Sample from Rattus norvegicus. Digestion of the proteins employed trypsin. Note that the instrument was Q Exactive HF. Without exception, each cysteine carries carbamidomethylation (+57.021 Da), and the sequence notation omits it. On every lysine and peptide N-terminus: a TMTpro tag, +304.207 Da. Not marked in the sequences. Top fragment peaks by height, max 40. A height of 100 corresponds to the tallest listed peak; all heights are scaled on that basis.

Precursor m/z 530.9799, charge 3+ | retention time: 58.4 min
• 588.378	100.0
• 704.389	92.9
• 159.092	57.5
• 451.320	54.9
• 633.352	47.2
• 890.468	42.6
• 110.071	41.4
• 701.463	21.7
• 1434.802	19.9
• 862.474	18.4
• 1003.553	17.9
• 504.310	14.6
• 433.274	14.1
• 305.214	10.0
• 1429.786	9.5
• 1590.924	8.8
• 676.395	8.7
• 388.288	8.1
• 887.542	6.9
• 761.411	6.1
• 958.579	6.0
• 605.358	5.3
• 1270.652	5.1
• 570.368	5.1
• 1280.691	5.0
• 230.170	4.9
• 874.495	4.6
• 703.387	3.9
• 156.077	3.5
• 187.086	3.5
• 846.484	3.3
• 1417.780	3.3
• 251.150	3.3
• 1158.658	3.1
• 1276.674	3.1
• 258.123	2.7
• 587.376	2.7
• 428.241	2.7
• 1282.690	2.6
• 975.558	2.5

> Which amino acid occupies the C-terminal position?
That is lysine (K).

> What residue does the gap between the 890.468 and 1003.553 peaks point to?
The gap amounts to 113.085; the matching residue is leucine or isoleucine (L/I) at residue mass 113.084.

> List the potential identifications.
QAEAWLHK - very high, 99%

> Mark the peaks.
imm(H): 110.071
imm(W): 159.092
internal-LH: 251.150
internal-AW: 258.123
intact tag: 305.214
b1: 433.274
y1: 451.320
b2: 504.310
y2-H2O: 570.368
y2: 588.378
a3: 605.358
b3: 633.352
a4: 676.395
y3: 701.463
b4: 704.389
a5: 862.474
y4: 887.542
b5: 890.468
y5: 958.579
a6: 975.558
b6: 1003.553
y7: 1158.658
precursor: 1590.924